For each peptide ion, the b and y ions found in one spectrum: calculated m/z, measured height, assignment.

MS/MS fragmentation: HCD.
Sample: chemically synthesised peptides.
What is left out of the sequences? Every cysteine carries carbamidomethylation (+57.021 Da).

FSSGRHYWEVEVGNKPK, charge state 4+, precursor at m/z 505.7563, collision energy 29
```
147.113 9 y1
235.108 11 b2
243.655 2 y4++
244.166 18 y2
272.166 10 y5++
321.700 22 y6++
336.664 2 b6++
372.261 7 y3
384.174 7 b9+++
386.222 3 y7++
417.196 1 b10+++
418.196 5 b7++
435.756 3 y8++
450.235 1 y11+++
460.211 2 b11+++
486.303 14 y4
493.233 3 b12+++
500.277 7 y9++
511.236 15 b8++
512.241 2 b13+++
535.262 3 b5
543.325 93 y5
566.962 2 y14+++
575.757 100 b9++
593.317 7 y10++
595.973 26 y15+++
624.983 47 y16+++
625.291 95 b10++
642.393 43 y6
672.321 10 b6
674.848 2 y11++
689.812 89 b11++
739.347 4 b12++
767.857 3 b13++
771.436 20 y7
835.385 7 b7
870.504 7 y8
999.547 5 y9
1021.464 2 b8
1150.506 4 b9
```

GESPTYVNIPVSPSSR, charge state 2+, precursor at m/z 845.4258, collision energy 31
```
187.071 3 b2
274.103 2 b3
446.236 10 y4
472.204 1 b5
533.268 8 y5
632.336 2 y6
635.267 4 b6
708.878 5 y13++
729.389 100 y7
734.336 3 b7
752.394 1 y14++
842.473 12 y8
848.378 1 b8
956.516 37 y9
961.463 4 b9
1055.584 22 y10
1218.648 7 y11
1319.695 3 y12
1416.748 2 y13
```

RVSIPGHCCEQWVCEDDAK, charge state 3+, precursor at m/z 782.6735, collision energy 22
```
147.113 33 y1
218.150 50 y2
333.177 33 y3
448.204 33 y4
454.232 50 b8++
456.293 67 b4
598.769 50 b10++
662.798 100 b11++
737.277 50 y6
755.838 100 b12++
800.297 33 y12++
805.372 83 b13++
836.345 67 y7
945.864 100 y15++
949.908 50 b15++
1007.422 50 b16++
1022.425 33 y8
1064.935 100 b17++
1100.454 50 b18++
1599.587 33 y12
```

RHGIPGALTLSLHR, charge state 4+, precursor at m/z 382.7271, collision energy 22
```
147.587 2 b2++
175.119 4 y1
176.098 5 b3++
213.135 1 y3++
232.640 12 b4++
256.651 7 y4++
294.167 3 b2
309.677 3 b6++
312.178 9 y2
313.193 4 y5++
345.196 6 b7++
351.189 27 b3
355.545 100 y10+++
363.716 5 y6++
401.738 3 b8++
420.259 4 y7++
425.262 8 y3
452.262 6 b9++
455.777 4 y8++
464.273 54 b4
484.288 10 y9++
512.294 30 y4
532.814 58 y10++
618.347 2 b6
625.378 11 y5
689.384 5 b7
726.426 11 y6
802.468 2 b8
839.510 3 y7
910.547 1 y8
967.568 3 y9
```

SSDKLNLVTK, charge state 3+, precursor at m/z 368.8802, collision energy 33
```
147.113 59 y1
175.071 24 b2
248.160 100 y2
290.098 2 b3
347.229 36 y3
408.271 14 y7++
418.193 4 b4
460.313 14 y4
465.785 7 y8++
509.301 8 y9++
531.277 10 b5
574.356 24 y5
645.320 10 b6
687.440 37 y6
758.404 3 b7
815.535 4 y7
```

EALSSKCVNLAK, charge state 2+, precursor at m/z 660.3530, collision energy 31
```
147.113 50 y1
201.087 100 b2
218.150 61 y2
314.171 24 b3
331.234 17 y3
401.203 7 b4
416.739 5 y7++
445.277 24 y4
460.255 13 y8++
488.235 4 b5
495.240 16 b9++
503.771 56 y9++
544.345 13 y5
551.782 13 b10++
560.313 72 y10++
595.832 34 y11++
616.330 5 b6
704.376 48 y6
776.361 6 b7
832.471 26 y7
875.429 8 b8
919.503 44 y8
989.472 24 b9
1006.535 76 y9
1102.556 10 b10
1119.619 18 y10
1173.593 8 b11
1190.656 2 y11
```